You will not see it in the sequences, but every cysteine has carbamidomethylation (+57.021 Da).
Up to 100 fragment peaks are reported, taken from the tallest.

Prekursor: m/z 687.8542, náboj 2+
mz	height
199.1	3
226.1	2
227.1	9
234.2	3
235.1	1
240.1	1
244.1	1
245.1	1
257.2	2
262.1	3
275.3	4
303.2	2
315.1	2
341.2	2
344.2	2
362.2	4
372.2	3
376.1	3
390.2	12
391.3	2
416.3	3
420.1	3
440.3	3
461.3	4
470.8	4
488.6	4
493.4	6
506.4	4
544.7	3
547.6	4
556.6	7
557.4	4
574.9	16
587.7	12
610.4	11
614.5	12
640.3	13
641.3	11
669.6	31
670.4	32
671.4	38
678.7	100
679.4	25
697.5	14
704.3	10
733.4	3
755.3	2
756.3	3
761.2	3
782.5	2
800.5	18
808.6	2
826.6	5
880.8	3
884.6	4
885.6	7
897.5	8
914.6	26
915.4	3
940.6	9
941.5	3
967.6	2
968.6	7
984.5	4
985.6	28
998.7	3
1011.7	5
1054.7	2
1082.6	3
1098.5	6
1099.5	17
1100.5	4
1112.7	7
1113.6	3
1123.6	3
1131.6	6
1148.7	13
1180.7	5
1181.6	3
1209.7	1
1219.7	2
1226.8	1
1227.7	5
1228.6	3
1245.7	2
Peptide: (+26)-EAYANEGPTLKR
Probability correct: 0.85
Other contenders: something else - 0.15
PTMs: an acetaldehyde adduct on the N-terminus | Precursor mass error: -0.1 ppm | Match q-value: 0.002 | Source protein: Large ribosomal subunit protein uL22 (rplV, A6QJ87) | Position in protein: 73-84 | Species: Staphylococcus aureus | Residues whose order the peaks leave open: P8-T9, K11-R12
Fragment matches:
199.1  a(2)
227.1  b(2)
303.2  y(2)
362.2  a(3)
372.2  b(3)-18
390.2  b(3)
391.3  b(3) 13C
416.3  y(3)
461.3  b(4)
493.4  y(9)^2+
574.9  y(10)^2+
610.4  y(11)^2+
614.5  y(5)
671.4  y(6)
678.7  parent-18^2+
704.3  b(6)
782.5  y(7)-18
800.5  y(7)
897.5  y(8)-17
914.6  y(8)
915.4  y(8) 13C
967.6  y(9)-18
968.6  y(9)-17
985.6  y(9)
1131.6  y(10)-17
1148.7  y(10)

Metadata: Sample origin: Staphylococcus aureus subsp. aureus str. Newman. Experimental condition: strain: Newman; material: cells; medium: chemically defined medium without methionine; treatment: methionine addition after methionine deprivation; dose: 10 mM methionine. The protease used was trypsin. Expect fragment mass errors of up to 0.5 m/z.